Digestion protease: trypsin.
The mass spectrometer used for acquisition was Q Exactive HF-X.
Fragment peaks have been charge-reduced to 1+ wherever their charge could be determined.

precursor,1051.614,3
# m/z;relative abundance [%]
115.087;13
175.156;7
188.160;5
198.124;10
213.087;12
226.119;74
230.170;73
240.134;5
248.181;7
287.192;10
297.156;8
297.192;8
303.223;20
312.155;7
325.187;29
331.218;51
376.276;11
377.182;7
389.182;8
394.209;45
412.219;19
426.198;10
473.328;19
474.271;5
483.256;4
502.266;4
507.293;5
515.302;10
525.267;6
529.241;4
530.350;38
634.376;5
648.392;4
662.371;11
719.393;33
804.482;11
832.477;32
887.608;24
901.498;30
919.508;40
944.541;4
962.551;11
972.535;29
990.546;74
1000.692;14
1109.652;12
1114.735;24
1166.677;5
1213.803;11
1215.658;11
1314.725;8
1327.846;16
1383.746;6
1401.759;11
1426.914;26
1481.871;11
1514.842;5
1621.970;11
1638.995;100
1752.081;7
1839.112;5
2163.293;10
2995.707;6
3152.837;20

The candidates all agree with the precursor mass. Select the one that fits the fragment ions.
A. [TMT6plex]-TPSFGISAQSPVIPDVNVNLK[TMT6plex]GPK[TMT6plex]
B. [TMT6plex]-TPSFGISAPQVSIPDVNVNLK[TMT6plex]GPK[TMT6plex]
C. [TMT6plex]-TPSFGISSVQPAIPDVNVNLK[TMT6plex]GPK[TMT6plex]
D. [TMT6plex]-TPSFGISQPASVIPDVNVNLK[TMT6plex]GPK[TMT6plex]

The answer is [TMT6plex]-TPSFGISAPQVSIPDVNVNLK[TMT6plex]GPK[TMT6plex], option B.

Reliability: 99%
What each peak is:
1639.00 y(11)
226.12 int PQ
990.55 b(8)
230.17 whole tag
331.22 b(1)
919.51 b(7)
530.35 y(3)
719.39 b(5)
832.48 b(6)
901.50 b(7)-H2O
325.19 int PQV
972.54 b(8)-H2O
1426.91 y(9)
1114.74 y(6)
887.61 y(4)
3152.84 prec
303.22 a(1)
473.33 y(2)
412.22 int PQVS
1327.85 y(8)
1000.69 y(5)
213.09 int PD
662.37 b(4)
1213.80 y(7)
376.28 y(1)
1215.66 b(10)
962.55 a(8)
1621.97 y(11)-NH3
1401.76 b(12)
804.48 a(6)
2163.29 y(16)
198.12 int PQ-CO
515.30 b(3)
426.20 int PDVN
1314.73 b(11)
297.16 int APQ
389.18 int PSFG
1752.08 y(12)
312.16 int PDV
1383.75 b(12)-H2O
525.27 int PDVNV
1839.11 y(13)
1514.84 b(13)
634.38 a(4)
502.27 int PSFGI